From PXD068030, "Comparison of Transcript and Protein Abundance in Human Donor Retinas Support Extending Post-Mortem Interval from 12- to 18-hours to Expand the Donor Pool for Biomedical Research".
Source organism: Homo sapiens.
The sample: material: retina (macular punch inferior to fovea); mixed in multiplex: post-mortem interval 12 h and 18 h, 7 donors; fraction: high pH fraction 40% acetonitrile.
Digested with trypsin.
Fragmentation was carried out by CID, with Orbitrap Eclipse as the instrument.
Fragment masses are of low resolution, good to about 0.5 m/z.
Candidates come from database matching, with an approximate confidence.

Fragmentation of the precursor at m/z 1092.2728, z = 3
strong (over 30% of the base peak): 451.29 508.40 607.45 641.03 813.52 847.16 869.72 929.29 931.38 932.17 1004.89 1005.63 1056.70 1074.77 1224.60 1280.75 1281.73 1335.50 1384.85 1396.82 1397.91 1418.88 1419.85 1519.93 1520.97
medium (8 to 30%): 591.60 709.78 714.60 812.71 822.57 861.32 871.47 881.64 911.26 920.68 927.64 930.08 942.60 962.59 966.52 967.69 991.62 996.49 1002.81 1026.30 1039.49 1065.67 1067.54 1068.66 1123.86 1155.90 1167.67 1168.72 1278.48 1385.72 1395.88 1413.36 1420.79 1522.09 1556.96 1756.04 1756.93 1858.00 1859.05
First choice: [TMTpro]-YVWAATAGGVFQSITPIEIDMIVGK[TMTpro] 0.90
Chemical formula: C140[13C]14H242N30[15N]4O41S; Error: -0.1 ppm; Explained intensity: 35%; Protein match: Profilin-2 (PFN2, P35080); Taxon: Homo sapiens; Precursor neutral mass: 3273.797 Da
Peak labels: b15++ (929.29) | y2 (508.40) | y10 M+1 (1419.85) | y11 M+1 (1520.97) | y10 (1418.88) | y11 (1519.93) | b10++ (641.03) | b10 (1280.75) | y1 (451.29) | y3 (607.45) | b14-H2O++ (869.72) | b9++ (591.60) | y6 (966.52) | b7 (1067.54) | b14 M+1 (1756.93) | b6 (996.49) | b14 (1756.04) | b11++ (714.60) | b21++ (1278.48)